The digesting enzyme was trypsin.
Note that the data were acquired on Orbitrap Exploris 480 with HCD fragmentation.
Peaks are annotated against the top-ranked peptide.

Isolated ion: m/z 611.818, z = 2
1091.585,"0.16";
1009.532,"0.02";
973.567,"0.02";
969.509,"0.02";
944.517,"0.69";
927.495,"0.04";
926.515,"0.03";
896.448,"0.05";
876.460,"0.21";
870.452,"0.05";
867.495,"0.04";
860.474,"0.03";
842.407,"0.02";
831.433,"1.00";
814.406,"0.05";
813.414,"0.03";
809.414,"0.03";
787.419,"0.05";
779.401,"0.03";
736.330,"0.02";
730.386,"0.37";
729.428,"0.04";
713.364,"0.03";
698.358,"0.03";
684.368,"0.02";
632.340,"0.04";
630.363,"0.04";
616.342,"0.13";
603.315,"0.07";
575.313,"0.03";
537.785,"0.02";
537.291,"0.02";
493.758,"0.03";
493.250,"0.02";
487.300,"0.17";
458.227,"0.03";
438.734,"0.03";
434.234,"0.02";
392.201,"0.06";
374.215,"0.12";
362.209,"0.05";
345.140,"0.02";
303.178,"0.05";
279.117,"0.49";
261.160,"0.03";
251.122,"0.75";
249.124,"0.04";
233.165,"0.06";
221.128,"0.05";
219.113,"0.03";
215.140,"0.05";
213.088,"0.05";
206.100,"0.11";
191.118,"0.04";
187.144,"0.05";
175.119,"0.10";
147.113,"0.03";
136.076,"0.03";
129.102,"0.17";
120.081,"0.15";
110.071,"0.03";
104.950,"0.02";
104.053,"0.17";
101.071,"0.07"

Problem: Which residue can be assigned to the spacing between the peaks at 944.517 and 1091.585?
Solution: The gap comes to 147.068. The residue that fits is phenylalanine (F), residue mass 147.068.

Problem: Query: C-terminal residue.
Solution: Arginine, written R.

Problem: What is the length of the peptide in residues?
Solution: A total of 10 residues.

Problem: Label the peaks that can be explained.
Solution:
101.071  imm. Q
104.053  imm. M
120.081  imm. F
175.119  y1
187.144  internal-IT-CO
215.140  internal-IT
233.165  internal-FI-CO
251.122  a2
261.160  internal-FI
279.117  b2
303.178  y2
345.140  internal-TNE
362.209  internal-FIT
374.215  y3
392.201  b3
458.227  internal-ITNE
487.300  y4
493.250  b4
537.291  y9-H2O++
537.785  y9-NH3++
616.342  y5
713.364  y6-NH3
730.386  y6
736.330  b6
814.406  y7-NH3
831.433  y7
926.515  y8-H2O
927.495  y8-NH3
944.517  y8
1091.585  y9

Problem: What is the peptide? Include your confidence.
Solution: MFITNELAQR
Assignment confidence: 0.99

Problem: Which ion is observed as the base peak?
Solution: The peak at m/z 831.433 belongs to y7, i.e. the last 7 residues (TNELAQR), charge 1+.

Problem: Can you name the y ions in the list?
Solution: y1, y2, y3, y4, y5, y6, y7, y8 and y9.

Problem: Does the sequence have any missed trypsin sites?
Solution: None were missed.

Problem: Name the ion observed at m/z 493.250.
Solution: The peak at m/z 493.250 comes from b4, that is, the first 4 residues (MFIT), charge 1+.